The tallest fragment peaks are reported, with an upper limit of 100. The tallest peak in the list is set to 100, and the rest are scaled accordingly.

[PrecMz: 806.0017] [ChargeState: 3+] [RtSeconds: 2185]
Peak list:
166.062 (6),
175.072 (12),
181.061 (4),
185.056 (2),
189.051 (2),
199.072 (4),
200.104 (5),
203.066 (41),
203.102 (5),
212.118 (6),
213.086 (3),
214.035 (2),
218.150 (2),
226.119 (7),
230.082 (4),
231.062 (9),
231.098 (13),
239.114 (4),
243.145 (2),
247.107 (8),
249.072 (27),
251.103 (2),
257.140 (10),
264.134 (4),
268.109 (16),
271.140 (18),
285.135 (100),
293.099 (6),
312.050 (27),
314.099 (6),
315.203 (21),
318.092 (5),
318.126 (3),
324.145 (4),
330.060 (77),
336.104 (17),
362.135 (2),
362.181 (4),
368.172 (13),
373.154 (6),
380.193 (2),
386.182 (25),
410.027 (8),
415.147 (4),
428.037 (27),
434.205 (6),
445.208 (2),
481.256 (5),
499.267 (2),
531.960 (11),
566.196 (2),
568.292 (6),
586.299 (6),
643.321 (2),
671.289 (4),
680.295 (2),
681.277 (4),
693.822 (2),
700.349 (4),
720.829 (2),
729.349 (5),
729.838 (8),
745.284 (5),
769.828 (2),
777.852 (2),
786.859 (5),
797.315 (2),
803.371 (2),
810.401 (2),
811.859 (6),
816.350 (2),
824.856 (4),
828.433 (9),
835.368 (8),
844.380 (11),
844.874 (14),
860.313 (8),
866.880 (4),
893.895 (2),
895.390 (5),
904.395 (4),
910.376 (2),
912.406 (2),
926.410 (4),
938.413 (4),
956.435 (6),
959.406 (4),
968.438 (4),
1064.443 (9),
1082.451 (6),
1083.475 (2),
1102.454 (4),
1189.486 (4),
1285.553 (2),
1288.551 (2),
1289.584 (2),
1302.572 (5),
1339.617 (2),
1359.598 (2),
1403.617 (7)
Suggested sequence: FHTLSGGKPQM[Oxidation]EGADDYTESDD
Probability: 99%
Mods: oxidation on M11
Elemental formula: C100H146N26O42S
Calculated monoisotopic mass: 2414.9809 Da
Precursor error: +1.0 ppm
Bond coverage: 14 of 21
Protein match: Macrodomain Ori protein (yifE_2, A0A2X3CS27)
Residues: 36-57
Observed mass: 2414.983 Da
Order not shown by the fragments: F1-H2, P9-G13, T18-E19
Fragment matches: 231.062 y2-H2O | 243.145 GGK internal | 249.072 y2 | 257.140 a2 | 285.135 b2 | 318.092 y3-H2O | 336.104 y3 | 368.172 b3-H2O | 373.154 PQM[Oxidation] internal | 386.182 b3 | 481.256 b4-H2O | 499.267 b4 | 566.196 y5 | 568.292 b5-H2O | 586.299 b5 | 643.321 b6 | 693.822 b13(2+) | 700.349 b7 | 720.829 b14-NH3(2+) | 729.349 b14(2+) | 777.852 b15-H2O(2+) | 786.859 b15(2+) | 828.433 b8 | 835.368 b16-H2O(2+) | 844.380 b16(2+)

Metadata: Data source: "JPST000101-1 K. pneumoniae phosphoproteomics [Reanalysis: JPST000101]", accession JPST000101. Biological source: Klebsiella pneumoniae. Sample conditions: extract: phosphopeptide enrichment. Proteolysis was carried out with trypsin. Spectra from TripleTOF 5600.